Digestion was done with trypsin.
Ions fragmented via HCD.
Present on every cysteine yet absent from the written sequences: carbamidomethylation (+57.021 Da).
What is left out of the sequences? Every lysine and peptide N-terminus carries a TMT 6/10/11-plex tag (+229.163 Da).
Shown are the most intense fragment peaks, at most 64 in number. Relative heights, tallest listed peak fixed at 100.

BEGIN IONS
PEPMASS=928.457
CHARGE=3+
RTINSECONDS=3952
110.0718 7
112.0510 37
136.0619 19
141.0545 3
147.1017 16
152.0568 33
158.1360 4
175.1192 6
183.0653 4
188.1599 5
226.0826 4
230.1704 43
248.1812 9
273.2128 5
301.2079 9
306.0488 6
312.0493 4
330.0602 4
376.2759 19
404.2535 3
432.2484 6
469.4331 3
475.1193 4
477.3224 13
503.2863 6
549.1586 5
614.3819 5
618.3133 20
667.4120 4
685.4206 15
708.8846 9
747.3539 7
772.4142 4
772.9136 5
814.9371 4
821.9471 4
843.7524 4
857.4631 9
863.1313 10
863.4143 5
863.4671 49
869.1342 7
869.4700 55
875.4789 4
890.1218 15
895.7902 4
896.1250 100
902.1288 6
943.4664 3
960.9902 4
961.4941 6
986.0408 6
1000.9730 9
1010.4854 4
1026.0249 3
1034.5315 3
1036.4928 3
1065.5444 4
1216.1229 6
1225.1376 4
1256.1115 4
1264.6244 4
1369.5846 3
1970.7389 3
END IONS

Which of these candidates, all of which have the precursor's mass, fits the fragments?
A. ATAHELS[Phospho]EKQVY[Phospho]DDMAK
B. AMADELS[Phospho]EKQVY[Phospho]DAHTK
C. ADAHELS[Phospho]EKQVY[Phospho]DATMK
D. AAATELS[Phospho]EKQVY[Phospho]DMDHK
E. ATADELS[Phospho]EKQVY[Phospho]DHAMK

Answer: B
Matched b and y ions by option: 2 for A, 9 for B, 2 for C, 2 for D and 2 for E.

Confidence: highly likely
Fragment assignments: 110.0718 (Imm-H) | 230.1704 (cleaved tag) | 273.2128 (a1) | 301.2079 (b1) | 376.2759 (y1) | 404.2535 (a2) | 432.2484 (b2) | 477.3224 (y2) | 503.2863 (b3) | 614.3819 (y3) | 618.3133 (b4) | 667.4120 (y4-H2O) | 685.4206 (y4) | 747.3539 (b5) | 772.4142 (b10-H3PO4++) | 772.9136 (b10-H3PO4++ M+1) | 821.9471 (b11-H3PO4++) | 895.7902 (parent-H3PO4+++) | 943.4664 (b12-H3PO4++) | 1000.9730 (b13-H3PO4++) | 1010.4854 (y12-NH3++) | 1034.5315 (y13-H3PO4++) | 1036.4928 (b14-H3PO4++)